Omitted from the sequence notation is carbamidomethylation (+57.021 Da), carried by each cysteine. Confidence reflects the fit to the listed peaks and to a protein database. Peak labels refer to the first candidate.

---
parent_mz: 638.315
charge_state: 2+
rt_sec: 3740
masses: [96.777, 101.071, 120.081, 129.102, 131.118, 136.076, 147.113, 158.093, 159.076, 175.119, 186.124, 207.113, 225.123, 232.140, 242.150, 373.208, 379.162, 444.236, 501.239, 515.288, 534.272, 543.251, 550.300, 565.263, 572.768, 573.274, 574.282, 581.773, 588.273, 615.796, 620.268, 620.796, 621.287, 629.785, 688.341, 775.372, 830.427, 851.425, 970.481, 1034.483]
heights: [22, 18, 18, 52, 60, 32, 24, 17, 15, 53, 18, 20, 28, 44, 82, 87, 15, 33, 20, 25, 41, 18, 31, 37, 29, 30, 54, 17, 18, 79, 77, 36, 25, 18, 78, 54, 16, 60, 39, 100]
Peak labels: 1034.483 y_10 | 373.208 y_3 | 242.150 b_2 | 129.102 y_1-18 | 970.481 y_10-64 | 573.274 y_11-18(2+) isotope | 572.768 y_11-18(2+) | 225.123 b_2-17 | 515.288 y_5 | 147.113 y_1 | 101.071 imm. Q | 581.773 y_11(2+) | 830.427 y_8
What it could be:
1. LQGM[Oxidation]ESVAAPEK - confident, 99%
Monoisotopic mass: 1274.6177 Da; Bond coverage: 6 of 11; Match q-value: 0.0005; Observed mass: 1274.615 Da

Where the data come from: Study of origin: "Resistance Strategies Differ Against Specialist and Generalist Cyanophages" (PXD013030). Experimental condition: organism: Synechococcus; treatment: cyanophage infection. Protease for the digest: trypsin. The mass spectrometer used was Q Exactive, with HCD as the fragmentation method.